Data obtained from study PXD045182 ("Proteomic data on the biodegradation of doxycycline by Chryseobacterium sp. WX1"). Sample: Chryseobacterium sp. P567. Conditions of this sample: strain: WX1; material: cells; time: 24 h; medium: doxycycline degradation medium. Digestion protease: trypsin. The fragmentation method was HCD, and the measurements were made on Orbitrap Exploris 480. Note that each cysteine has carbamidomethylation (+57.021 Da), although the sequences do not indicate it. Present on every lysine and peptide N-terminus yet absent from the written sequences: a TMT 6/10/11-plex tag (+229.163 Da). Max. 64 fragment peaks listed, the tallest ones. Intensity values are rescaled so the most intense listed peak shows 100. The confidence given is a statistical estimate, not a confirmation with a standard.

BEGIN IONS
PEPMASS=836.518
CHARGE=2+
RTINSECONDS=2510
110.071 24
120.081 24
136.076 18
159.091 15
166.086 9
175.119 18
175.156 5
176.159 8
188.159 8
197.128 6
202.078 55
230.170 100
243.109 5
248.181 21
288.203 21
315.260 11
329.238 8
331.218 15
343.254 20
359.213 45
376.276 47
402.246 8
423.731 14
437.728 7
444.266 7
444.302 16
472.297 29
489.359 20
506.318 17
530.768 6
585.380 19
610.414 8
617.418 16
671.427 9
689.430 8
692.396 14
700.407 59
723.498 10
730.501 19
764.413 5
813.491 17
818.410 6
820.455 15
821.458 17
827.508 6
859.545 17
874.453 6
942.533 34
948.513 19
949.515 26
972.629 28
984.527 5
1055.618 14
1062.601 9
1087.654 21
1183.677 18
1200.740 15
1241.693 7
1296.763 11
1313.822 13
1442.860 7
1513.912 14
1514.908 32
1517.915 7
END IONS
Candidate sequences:
#1 EIIDIELQLK: 0.99
Modified residues: only the fixed ones
Formula: C71[13C]8H136N14[15N]2O22
Calculated monoisotopic mass: 1671.0224 Da
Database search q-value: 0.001
Order not shown by the fragments: none
Peak annotations:
376.276  y1
489.359  y2
617.418  y3
730.501  y4
859.545  y5
972.629  y6
1087.654  y7
1200.740  y8
1313.822  y9
359.213  b1
472.297  b2
585.380  b3
700.407  b4
813.491  b5
942.533  b6
1055.618  b7
1183.677  b8
1296.763  b9
331.218  a1
444.302  a2
827.508  prec-H2O(2+)
230.170  tag ion